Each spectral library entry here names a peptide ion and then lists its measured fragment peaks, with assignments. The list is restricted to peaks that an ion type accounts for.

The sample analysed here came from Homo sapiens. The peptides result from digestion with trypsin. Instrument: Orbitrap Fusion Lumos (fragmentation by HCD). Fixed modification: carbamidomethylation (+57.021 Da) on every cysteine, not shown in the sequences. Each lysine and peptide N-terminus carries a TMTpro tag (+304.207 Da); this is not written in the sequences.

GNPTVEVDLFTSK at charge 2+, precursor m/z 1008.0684
  305.21,19 (cleaved tag)
  362.24,22 (b1)
  427.22,10 (int(PTVE))
  448.28,11 (a2)
  451.32,33 (y1)
  476.28,68 (b2)
  526.29,11 (int(PTVEV))
  538.35,36 (y2)
  639.40,46 (y3)
  674.38,35 (b4)
  745.45,12 (a5)
  755.43,100 (b5-H2O)
  773.45,41 (b5)
  786.47,29 (y4)
  899.55,45 (y5)
  902.49,41 (b6)
  999.06,25 (parent-H2O^2+)
  1001.55,20 (b7)
  1014.58,36 (y6)
  1113.65,25 (y7)
  1116.59,58 (b8)
  1229.67,44 (b9)
  1242.69,43 (y8)
  1341.76,24 (y9)
  1376.74,29 (b10)
  1477.79,18 (b11)
  1539.86,40 (y11)
  1653.89,12 (y12)
Assignment confidence: very high

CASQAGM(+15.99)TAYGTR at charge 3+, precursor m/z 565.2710
  136.08,6 (imm. Y)
  158.09,5 (y1-NH3)
  159.08,6 (int(AS))
  175.12,15 (y1)
  198.09,16 (int(SQ-H2O))
  205.06,7 (int(GM(+15.99)))
  216.10,8 (int(SQ))
  259.14,6 (y2-NH3)
  316.16,7 (y3-NH3)
  333.19,32 (y3)
  399.18,5 (y7-H2O^2+)
  437.25,7 (a1)
  465.24,86 (b1)
  479.22,11 (y4-NH3)
  496.25,65 (y4)
  508.29,10 (a2)
  536.28,100 (b2)
  567.29,60 (y5)
  595.32,10 (a3)
  605.30,54 (b3-H2O)
  623.31,58 (b3)
  650.33,8 (y6-H2O)
  668.34,77 (y6)
  723.38,10 (a4)
  733.36,16 (b4-H2O)
  751.37,74 (b4)
  808.39,86 (y8-CH4SO)
  815.37,11 (y7)
  822.41,23 (b5)
  854.38,7 (y8-H2O)
  861.42,7 (b6-H2O)
  862.41,12 (b6-NH3)
  872.39,35 (y8)
  879.43,81 (b6)
  943.43,24 (y9)
  1007.49,6 (y10-CH4SO)
Assignment confidence: very high

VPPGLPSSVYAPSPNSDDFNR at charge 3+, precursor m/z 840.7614
  136.08,8 (imm. Y)
  157.10,7 (int(PS-CO))
  167.08,5 (int(PS-H2O))
  175.12,3 (y1)
  185.09,9 (int(PS))
  212.10,2 (int(PN))
  254.11,31 (int(PSS-H2O))
  272.12,4 (int(PSS))
  305.21,3 (cleaved tag)
  353.18,13 (int(APSP))
  365.22,12 (int(PPGL))
  371.19,2 (int(PSSV))
  376.29,7 (a1)
  404.28,68 (b1)
  436.23,13 (y3)
  482.71,12 (y8^2+)
  526.23,2 (y9^2+)
  549.30,3 (int(PPGLPS))
  551.26,12 (y4)
  574.75,4 (y10^2+)
  605.29,3 (int(PSSVYA))
  610.27,2 (y11^2+)
  655.41,21 (b4)
  740.50,8 (a5)
  753.32,3 (y6)
  768.49,100 (b5)
  867.36,4 (y7)
  947.38,2 (y8-NH3)
  964.41,18 (y8)
  1021.60,6 (b8-H2O)
  1039.61,3 (b8)
  1051.44,7 (y9)
  1130.49,4 (y10-H2O)
  1131.48,7 (y10-NH3)
  1138.68,4 (b9)
  1148.50,93 (y10)
  1219.53,19 (y11)
  1382.60,22 (y12)
  1383.60,24 (y12 iso1)
Assignment confidence: very high